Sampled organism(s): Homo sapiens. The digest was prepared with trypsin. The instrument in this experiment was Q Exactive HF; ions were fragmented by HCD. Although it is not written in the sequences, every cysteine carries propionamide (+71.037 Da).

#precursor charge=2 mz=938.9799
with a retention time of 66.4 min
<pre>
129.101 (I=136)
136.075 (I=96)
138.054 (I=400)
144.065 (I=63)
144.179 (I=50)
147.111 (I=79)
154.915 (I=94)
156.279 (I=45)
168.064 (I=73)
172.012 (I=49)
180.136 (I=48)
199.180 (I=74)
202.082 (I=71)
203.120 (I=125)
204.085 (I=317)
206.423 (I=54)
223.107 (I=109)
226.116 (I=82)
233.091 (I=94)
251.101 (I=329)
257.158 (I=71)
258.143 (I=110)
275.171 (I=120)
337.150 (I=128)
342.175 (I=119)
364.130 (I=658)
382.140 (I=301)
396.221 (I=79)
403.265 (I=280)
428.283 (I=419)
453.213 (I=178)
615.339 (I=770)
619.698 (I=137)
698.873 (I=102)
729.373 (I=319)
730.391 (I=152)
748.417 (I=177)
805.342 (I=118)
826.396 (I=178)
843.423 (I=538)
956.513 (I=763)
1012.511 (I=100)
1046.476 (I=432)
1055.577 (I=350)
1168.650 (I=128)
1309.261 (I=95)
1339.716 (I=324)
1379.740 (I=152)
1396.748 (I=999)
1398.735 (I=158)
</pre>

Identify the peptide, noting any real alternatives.
YSMVGGNLVINNPDKQK
Posterior probability: 99%

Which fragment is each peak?
* 129.101 = y1-H2O+
* 136.075 = Imm-Y
* 147.111 = y1+
* 223.107 = a2+
* 233.091 = b2-H2O+
* 251.101 = b2+
* 257.158 = y2-H2O+
* 258.143 = y2-NH3+
* 275.171 = y2+
* 342.175 = INN internal
* 364.130 = b3-H2O+
* 382.140 = b3+
* 403.265 = y3+
* 615.339 = y5+
* 698.873 = y13++
* 729.373 = y6+
* 748.417 = y14++
* 805.342 = b8-NH3+
* 826.396 = y7-NH3+
* 843.423 = y7+
* 956.513 = y8+
* 1055.577 = y9+
* 1168.650 = y10+
* 1339.716 = y12+
* 1379.740 = y13-NH3+
* 1396.748 = y13+

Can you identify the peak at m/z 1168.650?
At m/z 1168.650 the ion is y10+, which denotes the last 10 residues (LVINNPDKQK), charge 1+.

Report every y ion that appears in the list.
y1, y2, y3, y5, y6, y7, y8, y9, y10, y12, y13 and y14.

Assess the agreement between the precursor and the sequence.
Against the calculated m/z of 938.9829, the error is -3.2 ppm.